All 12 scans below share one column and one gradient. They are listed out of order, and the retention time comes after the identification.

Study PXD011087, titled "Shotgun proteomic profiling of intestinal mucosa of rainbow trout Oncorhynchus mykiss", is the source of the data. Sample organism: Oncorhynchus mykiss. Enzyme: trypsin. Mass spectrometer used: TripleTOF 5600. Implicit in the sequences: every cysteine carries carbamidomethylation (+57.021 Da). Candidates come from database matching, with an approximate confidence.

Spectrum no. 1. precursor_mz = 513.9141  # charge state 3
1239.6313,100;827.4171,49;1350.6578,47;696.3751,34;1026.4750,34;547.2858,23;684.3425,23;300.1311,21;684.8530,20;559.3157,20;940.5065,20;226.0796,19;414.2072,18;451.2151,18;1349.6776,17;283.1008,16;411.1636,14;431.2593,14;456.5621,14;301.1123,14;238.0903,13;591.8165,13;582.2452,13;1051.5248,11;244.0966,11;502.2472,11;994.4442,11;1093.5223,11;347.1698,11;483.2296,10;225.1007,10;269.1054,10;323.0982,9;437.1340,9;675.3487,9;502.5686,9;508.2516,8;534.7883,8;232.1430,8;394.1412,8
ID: GDQGNQLMHQNAVK
Reliability: 0.99
Identified fragments:
269.1054	internal MH
283.1008	b3-H2O
300.1311	internal QGN
301.1123	b3
414.2072	y7²⁺
431.2593	y4
456.5621	y12³⁺
534.7883	y9²⁺
559.3157	y5
684.3425	y12²⁺
696.3751	y6
827.4171	y7
940.5065	y8
1051.5248	y9-NH3
1239.6313	y11
1350.6578	y12-NH3
Retention time: 26.0 min

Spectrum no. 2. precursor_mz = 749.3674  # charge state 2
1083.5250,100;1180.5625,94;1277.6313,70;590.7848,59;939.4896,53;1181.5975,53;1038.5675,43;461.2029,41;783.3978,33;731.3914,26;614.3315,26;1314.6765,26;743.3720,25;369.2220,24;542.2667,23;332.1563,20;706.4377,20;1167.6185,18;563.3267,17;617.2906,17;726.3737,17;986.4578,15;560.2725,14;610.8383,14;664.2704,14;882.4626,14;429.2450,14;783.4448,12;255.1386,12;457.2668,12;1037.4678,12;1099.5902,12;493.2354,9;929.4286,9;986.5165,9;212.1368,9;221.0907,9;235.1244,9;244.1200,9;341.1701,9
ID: YGPPPGWESASPPR
Reliability: 0.90
Identified fragments:
221.0907	b2
369.2220	y3
542.2667	y10²⁺
590.7848	y11²⁺
614.3315	y6
743.3720	y7
986.4578	y9
1083.5250	y10
1180.5625	y11
1277.6313	y12
Retention time: 47.2 min

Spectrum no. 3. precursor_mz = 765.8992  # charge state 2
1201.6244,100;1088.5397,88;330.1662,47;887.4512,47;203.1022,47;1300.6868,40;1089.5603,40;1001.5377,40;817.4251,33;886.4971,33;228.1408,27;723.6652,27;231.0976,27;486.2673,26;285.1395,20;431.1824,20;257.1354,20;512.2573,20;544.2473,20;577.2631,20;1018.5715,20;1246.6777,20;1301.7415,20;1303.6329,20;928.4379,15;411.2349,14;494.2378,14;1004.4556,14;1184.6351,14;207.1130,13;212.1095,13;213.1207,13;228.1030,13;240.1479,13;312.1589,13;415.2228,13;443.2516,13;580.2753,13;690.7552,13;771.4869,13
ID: TEVLSDDLLQIER
Reliability: 0.99
Identified fragments:
203.1022	a2
231.0976	b2
312.1589	b3-H2O
330.1662	b3
443.2516	b4
771.4869	y6
886.4971	y7
1001.5377	y8
1088.5397	y9
1184.6351	y10-NH3
1201.6244	y10
1300.6868	y11
Retention time: 64.8 min

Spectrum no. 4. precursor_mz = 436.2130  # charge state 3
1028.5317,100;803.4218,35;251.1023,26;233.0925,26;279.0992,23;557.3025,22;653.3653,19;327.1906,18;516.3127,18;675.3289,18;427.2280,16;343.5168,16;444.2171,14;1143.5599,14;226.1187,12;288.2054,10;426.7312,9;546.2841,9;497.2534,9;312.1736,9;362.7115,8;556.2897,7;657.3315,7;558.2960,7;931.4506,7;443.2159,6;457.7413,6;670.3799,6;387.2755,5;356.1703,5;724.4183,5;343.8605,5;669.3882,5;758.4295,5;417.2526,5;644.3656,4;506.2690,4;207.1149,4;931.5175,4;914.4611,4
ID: YDPQKEEELR
Reliability: 0.99
Identified fragments:
226.1187	internal PQ
251.1023	a2
279.0992	b2
288.2054	y2
343.5168	y8³⁺
417.2526	y3
546.2841	y4
657.3315	y5-H2O
675.3289	y5
803.4218	y6
914.4611	y7-NH3
1028.5317	y8
1143.5599	y9
Retention time: 26.6 min

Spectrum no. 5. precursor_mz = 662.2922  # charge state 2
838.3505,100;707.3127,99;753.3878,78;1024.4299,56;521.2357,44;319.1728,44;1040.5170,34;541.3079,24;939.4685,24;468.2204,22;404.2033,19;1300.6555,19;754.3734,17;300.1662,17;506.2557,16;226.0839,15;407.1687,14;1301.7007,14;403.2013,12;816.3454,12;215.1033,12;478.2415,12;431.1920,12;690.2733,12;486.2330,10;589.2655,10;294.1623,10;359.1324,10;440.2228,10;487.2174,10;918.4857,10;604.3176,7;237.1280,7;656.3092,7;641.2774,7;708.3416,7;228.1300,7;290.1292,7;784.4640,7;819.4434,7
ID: EGLWMWSDGSR
Reliability: 0.99
Identified fragments:
319.1728	y3
468.2204	b4-H2O
486.2330	b4
521.2357	y5
589.2655	y10-NH3²⁺
707.3127	y6
838.3505	y7
1024.4299	y8
Retention time: 67.3 min

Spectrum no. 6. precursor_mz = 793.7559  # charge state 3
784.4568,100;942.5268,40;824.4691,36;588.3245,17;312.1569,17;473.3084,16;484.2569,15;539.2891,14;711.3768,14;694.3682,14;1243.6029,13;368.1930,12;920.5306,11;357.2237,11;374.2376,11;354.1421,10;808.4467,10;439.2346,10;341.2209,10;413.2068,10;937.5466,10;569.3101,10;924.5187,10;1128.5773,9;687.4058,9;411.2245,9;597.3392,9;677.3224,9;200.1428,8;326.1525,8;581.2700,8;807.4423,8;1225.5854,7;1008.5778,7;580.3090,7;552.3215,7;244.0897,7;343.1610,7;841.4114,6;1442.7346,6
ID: LGGNAALNILAQDGEGTPVDVQVK
Reliability: 0.99
Identified fragments:
200.1428	a3
312.1569	internal PVD
341.2209	internal LNI
343.1610	internal DVQ
374.2376	y3
411.2245	internal PVDV
413.2068	b5
473.3084	y4
484.2569	b6
580.3090	b7-NH3
588.3245	y5
597.3392	b7
677.3224	y13-H2O²⁺
687.4058	y6
711.3768	b8
784.4568	y7
807.4423	b9-NH3
824.4691	b9
920.5306	b10-NH3
924.5187	y9-H2O
937.5466	b10
942.5268	y9
1008.5778	b11
1128.5773	y11
1225.5854	y12-H2O
1243.6029	y12
1442.7346	y14
Retention time: 68.4 min

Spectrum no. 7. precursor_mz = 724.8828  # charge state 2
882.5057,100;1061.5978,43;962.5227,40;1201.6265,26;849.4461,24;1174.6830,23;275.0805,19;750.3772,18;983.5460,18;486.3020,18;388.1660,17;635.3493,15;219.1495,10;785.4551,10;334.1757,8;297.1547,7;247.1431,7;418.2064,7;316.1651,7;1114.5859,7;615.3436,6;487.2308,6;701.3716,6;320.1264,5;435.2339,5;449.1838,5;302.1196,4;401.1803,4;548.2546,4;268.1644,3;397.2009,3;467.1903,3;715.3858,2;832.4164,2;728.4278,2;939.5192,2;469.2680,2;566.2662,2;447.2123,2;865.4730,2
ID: NCIVLVDSLPYR
Reliability: 0.99
Identified fragments:
275.0805	b2
388.1660	b3
418.2064	y3-NH3
435.2339	y3
487.2308	b4
635.3493	y5
750.3772	y6
832.4164	y7-NH3
849.4461	y7
962.5227	y8
1061.5978	y9
1174.6830	y10
Retention time: 64.1 min

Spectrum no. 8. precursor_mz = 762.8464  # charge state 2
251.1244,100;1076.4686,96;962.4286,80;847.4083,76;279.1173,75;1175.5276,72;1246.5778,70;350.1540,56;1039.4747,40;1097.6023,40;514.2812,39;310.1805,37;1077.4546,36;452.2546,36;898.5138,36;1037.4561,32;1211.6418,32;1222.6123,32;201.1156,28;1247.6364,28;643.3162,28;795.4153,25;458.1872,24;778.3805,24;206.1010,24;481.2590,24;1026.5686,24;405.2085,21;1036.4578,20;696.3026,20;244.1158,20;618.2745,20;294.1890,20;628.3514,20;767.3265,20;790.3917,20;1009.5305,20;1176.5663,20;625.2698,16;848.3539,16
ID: MFAVNDGFEGFYK
Reliability: 0.99
Identified fragments:
251.1244	a2
279.1173	b2
310.1805	y2
350.1540	b3
643.3162	y5
790.3917	y6
847.4083	y7
962.4286	y8
1076.4686	y9
1175.5276	y10
1246.5778	y11
Retention time: 69.6 min

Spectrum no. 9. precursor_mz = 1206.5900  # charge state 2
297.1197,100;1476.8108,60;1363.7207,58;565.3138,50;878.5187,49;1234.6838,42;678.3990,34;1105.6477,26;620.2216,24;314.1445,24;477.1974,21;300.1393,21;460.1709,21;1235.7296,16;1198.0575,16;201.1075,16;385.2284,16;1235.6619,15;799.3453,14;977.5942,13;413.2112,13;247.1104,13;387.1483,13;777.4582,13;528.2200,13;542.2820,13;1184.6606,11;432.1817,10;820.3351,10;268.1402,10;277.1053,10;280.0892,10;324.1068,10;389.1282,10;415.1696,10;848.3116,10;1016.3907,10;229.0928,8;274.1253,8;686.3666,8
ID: QGQYCPMAIEEQVTVIYAGVR
Reliability: 0.99
Identified fragments:
297.1197	b3-NH3
300.1393	internal PMA
314.1445	b3
385.2284	y4-NH3
460.1709	internal CPMA
565.3138	y5
620.2216	b5-NH3
678.3990	y6
777.4582	y7
848.3116	b7-NH3
878.5187	y8
977.5942	y9
1105.6477	y10
1198.0575	precursor-NH3²⁺
1234.6838	y11
1363.7207	y12
1476.8108	y13
Retention time: 73.6 min

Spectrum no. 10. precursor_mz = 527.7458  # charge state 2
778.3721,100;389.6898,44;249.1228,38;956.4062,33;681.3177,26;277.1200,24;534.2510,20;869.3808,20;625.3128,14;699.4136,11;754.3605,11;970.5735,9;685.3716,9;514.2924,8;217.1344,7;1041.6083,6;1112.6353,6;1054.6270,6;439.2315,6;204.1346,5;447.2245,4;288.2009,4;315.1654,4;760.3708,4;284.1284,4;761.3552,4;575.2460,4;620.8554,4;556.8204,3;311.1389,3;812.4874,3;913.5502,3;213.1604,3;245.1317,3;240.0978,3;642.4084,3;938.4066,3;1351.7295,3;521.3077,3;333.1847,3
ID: FEPFSNEGK
Reliability: 0.99
Identified fragments:
204.1346	y2
249.1228	a2
277.1200	b2
315.1654	y3-H2O
389.6898	y7²⁺
447.2245	y4
534.2510	y5
575.2460	internal PFSNE
681.3177	y6
760.3708	y7-H2O
761.3552	y7-NH3
778.3721	y7
Retention time: 39.7 min

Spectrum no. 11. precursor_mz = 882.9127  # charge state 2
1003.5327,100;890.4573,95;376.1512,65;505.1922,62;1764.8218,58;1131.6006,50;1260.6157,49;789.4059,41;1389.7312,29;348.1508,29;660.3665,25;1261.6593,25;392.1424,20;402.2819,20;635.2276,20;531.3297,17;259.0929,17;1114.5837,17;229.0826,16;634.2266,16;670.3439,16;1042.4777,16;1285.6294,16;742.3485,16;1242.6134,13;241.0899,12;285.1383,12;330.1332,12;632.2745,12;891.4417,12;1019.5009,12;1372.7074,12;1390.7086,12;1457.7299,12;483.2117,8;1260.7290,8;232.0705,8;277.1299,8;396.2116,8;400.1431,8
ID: (ac)-ADFEEQLTEEEKVR
Reliability: 0.99
Identified fragments:
229.0826	b2
259.0929	internal EE
348.1508	a3
376.1512	b3
392.1424	internal DFE
402.2819	y3
505.1922	b4
531.3297	y4
634.2266	b5
660.3665	y5
789.4059	y6
890.4573	y7
1003.5327	y8
1114.5837	y9-NH3
1131.6006	y9
1242.6134	y10-H2O
1764.8218	precursor
Retention time: 61.0 min

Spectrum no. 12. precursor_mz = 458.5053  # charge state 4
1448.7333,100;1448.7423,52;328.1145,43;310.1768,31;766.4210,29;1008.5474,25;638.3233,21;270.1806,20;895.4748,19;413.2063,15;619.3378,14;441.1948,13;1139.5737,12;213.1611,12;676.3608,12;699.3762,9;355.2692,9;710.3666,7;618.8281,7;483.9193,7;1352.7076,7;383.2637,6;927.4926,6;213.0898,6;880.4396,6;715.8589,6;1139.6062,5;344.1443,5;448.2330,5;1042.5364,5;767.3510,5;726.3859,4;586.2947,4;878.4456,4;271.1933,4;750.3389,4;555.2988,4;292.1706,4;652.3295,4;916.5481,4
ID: LVGIPDDIIEKGRDYK
Reliability: 0.99
Identified fragments:
213.1611	b2
270.1806	b3
310.1768	y2
328.1145	internal PDD
344.1443	internal DDI
355.2692	a4
383.2637	b4
441.1948	internal IPDD
448.2330	y7²⁺
618.8281	y10²⁺
638.3233	y5
710.3666	b7
715.8589	y12-H2O²⁺
766.4210	y6
878.4456	y7-NH3
895.4748	y7
1008.5474	y8
1448.7423	y12
Retention time: 54.4 min